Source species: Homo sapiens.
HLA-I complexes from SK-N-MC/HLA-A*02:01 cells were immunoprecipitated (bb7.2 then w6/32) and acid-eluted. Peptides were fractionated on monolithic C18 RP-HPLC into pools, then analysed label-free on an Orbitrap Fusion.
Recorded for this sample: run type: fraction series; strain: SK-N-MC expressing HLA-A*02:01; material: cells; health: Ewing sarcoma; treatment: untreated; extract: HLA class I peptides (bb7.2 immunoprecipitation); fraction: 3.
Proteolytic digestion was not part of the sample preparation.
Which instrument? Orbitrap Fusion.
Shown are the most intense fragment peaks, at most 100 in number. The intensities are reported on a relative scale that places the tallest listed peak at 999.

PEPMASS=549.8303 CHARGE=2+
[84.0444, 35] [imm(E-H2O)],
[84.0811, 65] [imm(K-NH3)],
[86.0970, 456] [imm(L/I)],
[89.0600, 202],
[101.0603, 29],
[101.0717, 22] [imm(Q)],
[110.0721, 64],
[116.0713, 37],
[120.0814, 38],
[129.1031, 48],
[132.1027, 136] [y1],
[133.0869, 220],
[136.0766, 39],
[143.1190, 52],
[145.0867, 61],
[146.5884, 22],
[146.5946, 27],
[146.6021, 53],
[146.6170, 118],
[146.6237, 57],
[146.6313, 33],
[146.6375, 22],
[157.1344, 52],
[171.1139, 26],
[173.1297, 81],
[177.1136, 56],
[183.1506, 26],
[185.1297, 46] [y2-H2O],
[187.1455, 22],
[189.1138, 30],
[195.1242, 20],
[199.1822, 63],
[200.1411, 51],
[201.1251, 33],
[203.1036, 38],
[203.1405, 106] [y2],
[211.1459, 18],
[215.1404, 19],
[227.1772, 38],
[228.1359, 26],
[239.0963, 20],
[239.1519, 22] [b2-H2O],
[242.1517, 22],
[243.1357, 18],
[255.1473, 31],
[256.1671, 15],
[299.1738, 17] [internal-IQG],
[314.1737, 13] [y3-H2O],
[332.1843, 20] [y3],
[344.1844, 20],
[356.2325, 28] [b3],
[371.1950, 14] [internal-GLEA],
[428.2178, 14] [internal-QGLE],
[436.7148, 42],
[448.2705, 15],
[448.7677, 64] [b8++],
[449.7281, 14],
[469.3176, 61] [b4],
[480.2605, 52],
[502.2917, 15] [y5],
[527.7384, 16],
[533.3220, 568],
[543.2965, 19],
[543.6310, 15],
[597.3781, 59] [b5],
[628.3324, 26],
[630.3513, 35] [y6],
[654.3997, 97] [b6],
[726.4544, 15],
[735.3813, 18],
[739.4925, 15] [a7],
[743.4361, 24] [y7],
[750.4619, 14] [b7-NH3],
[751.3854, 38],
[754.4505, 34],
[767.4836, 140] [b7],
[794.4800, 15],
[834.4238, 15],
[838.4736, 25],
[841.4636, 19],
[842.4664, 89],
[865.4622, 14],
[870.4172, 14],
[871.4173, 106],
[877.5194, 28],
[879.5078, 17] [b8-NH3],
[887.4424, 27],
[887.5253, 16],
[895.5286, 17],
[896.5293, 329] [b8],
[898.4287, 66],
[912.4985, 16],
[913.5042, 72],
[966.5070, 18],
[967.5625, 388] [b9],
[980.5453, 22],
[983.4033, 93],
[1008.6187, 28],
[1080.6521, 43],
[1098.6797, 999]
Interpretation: KQVIQGLEAL
Match probability: 99%
Modified residues: none
Matched intensity: 34%
Cleavages seen: 7 of 9
Source protein: Kinesin light chain 1 (KLC1, Q07866)
Position in protein: 29-38
Neutral mass: 1097.646 Da